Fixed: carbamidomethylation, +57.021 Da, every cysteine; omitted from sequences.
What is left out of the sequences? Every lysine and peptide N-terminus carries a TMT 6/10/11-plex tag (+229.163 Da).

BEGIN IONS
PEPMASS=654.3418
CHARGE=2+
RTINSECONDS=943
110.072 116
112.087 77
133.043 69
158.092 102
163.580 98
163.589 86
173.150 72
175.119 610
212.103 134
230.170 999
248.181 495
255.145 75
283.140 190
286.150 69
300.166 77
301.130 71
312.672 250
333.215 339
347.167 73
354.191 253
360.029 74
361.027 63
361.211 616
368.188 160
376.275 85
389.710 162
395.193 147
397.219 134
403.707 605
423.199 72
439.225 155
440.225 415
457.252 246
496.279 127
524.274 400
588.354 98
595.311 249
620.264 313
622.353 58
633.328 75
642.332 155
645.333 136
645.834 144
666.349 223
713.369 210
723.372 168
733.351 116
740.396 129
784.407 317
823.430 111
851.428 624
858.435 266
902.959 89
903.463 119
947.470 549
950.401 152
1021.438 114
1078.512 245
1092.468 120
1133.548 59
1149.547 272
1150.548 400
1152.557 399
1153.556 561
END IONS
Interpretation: MYAAGQPGGAR
Assignment confidence: very strong
Lower-ranked matches: nothing close
Theoretical neutral mass: 1306.6655 Da
Precursor error: +2.7 ppm
Matched intensity: 51%
Bonds covered: 7 of 10
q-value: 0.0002
Protein match: CRISPR-associated endonuclease Cas1 (cas1e, A0ABX6NCQ3)
Measured neutral mass: 1306.669 Da
Fragment assignments:
m/z 112.09: immonium R-NH3
m/z 158.09: y1-NH3
m/z 175.12: y1
m/z 212.10: int. PGG
m/z 230.17: tag ion
m/z 283.14: int. GQP
m/z 286.15: y3-NH3
m/z 333.22: a1
m/z 361.21: b1
m/z 440.23: y5-NH3
m/z 457.25: y5
m/z 496.28: a2
m/z 524.27: b2
m/z 595.31: b3
m/z 642.33: y7
m/z 645.33: prec-H2O++
m/z 645.83: prec-H2O++ M+1
m/z 666.35: b4
m/z 713.37: y8
m/z 723.37: b5
m/z 784.41: y9
m/z 823.43: a6
m/z 851.43: b6
m/z 947.47: y10

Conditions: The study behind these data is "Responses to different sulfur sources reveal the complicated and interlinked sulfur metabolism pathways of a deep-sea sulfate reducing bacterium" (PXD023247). This one is from Oceanidesulfovibrio marinus. Experimental condition: run type: fraction series; strain: CS1; material: cells. The protein sample was treated with trypsin for digestion. The instrument was Q Exactive Plus, and the fragmentation method was HCD.